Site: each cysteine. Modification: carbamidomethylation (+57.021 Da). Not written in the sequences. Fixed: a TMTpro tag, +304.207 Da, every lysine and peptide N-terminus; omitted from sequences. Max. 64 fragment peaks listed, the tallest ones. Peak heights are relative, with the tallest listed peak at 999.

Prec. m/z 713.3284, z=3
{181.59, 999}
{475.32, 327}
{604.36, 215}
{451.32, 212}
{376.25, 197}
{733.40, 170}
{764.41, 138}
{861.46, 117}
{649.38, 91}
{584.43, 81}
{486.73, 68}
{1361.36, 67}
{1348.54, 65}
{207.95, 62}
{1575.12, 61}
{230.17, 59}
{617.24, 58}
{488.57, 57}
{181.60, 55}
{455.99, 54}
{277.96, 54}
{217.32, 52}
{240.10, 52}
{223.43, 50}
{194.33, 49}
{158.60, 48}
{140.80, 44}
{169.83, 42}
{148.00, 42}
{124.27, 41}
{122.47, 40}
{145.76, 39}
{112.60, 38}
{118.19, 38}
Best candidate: AVEEQGDDQDS(ph)EK
P(correct): 0.99
Formula: C72[13C]14H139N18[15N]4O38P; Calculated monoisotopic mass: 2136.9709 Da; Precursor mass error: -3.5 ppm; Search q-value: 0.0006; Measured neutral mass: 2136.963 Da; Order not fixed by the main ion series: G6-E12
Assigned peaks: 376.25 (b1); 451.32 (y1); 475.32 (b2); 604.36 (b3); 649.38 (y3-H3PO4); 733.40 (b4); 764.41 (y4-H3PO4); 861.46 (b5)

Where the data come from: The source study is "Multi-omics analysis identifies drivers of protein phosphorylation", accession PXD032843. Sample species: Mus musculus. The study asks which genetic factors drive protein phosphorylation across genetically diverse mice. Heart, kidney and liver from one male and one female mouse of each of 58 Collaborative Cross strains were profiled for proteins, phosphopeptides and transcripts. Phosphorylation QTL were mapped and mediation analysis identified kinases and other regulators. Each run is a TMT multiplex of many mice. Sample details: strain: Collaborative Cross strains (mixed in multiplex); material: heart; treatment: fasted 6 hours; extract: Fe-NTA phosphopeptide enrichment; multiplexed samples: male and female mice of 58 Collaborative Cross strains plus pooled reference. Cleavage enzyme: trypsin. How were the ions fragmented? By HCD.